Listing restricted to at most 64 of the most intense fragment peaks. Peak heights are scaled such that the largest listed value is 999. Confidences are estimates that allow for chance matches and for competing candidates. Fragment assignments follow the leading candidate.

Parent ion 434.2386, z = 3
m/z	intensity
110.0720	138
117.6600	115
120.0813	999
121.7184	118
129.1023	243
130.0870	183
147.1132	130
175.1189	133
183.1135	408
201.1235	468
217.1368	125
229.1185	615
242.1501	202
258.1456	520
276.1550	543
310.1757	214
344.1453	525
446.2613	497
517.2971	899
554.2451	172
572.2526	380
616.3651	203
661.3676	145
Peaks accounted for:
  129.1023 y1-H2O
  130.0870 y1-NH3
  147.1132 y1
  201.1235 a2
  229.1185 b2
  242.1501 int. VAA
  258.1456 y2-H2O
  276.1550 y2
  310.1757 b3-H2O
  344.1453 int. VED
  446.2613 y4
  517.2971 y5
  554.2451 b5-H2O
  572.2526 b5
  616.3651 y6
Call: EVVEDIVAAVEK, 99%
Mods: none; Chemical formula: C57H97N13O21; Calculated mass: 1299.6922 Da; Error: +1.4 ppm; Explained intensity: 73%; Bonds covered: 7 of 11; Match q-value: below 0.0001; Neutral mass: 1299.694 Da; Residues the ladder does not order: E1-V2, V3-D5, A9-V10

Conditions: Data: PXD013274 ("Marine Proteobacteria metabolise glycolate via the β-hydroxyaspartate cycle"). Organism: Paracoccus denitrificans PD1222. Experimental condition: strain: PD1222; material: cells; time: mid-exponential phase; extract: SDS lysate, tryptic peptides (SP3). Digestion: trypsin. Which instrument? Q Exactive.